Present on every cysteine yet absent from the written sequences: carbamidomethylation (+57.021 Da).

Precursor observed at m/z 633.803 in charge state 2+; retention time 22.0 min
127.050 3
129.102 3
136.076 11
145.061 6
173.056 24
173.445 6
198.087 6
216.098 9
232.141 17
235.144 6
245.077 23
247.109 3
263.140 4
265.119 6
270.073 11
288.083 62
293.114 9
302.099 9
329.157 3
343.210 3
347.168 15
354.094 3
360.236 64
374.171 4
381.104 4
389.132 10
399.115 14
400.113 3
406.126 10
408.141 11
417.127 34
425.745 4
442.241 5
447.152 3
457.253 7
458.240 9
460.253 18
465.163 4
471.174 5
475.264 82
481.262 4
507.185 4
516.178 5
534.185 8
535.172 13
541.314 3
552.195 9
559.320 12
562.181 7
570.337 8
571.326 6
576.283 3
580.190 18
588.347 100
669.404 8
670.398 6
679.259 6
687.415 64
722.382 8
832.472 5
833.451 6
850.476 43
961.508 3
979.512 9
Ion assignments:
ion	m/z
y3+ +GRK	360.236
y4+ +N[Deamidated]	475.264
y5+ +L	588.347
y6+ +V	687.415
y7+ +Y	850.476
y7++	425.745
b2+ +DG	173.056
b3+ +D	288.083
b4+ +E	417.127
b5+ +Y	580.190
b6+ +V	679.259
y1-H2O+	129.102
y3-NH3+	343.210
y4-H2O+	457.253
y4-NH3+	458.240
y5-NH3+	571.326
y7-NH3+	833.451
y8-H2O+	961.508
y8-H2O++	481.262
b3-H2O+	270.073
b4-H2O+	399.115
b5-H2O+	562.181
a2+	145.061
a4+	389.132
a5+	552.195
int YV-CO	235.144
int DE	245.077
int YV	263.140
int EY-CO	265.119
int EY	293.114
int GDE	302.099
int N[Deamidated]GR	329.157
int DEY	408.141
int LN[Deamidated]GR	442.241
int GDEY	465.163
immonium Y	136.076
Peptide call: DGDEYVLN[Deamidated]GRK
Estimated probability: 99%
Alternatives: none
PTMs: deamidation on N8
Monoisotopic mass: 1265.5888 Da
Explained intensity: 77%
Bonds covered: 7 of 10
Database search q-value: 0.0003
Species: Fusobacterium nucleatum
Neutral mass: 1265.591 Da
Order taken from the database: D1-G2, G9-K11

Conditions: The sample derives from Fusobacterium nucleatum subsp. nucleatum ATCC 23726. Experimental condition: strain: ATCC 23726. Peptides were generated by digestion with trypsin. Instrument and fragmentation method: Orbitrap Fusion, HCD.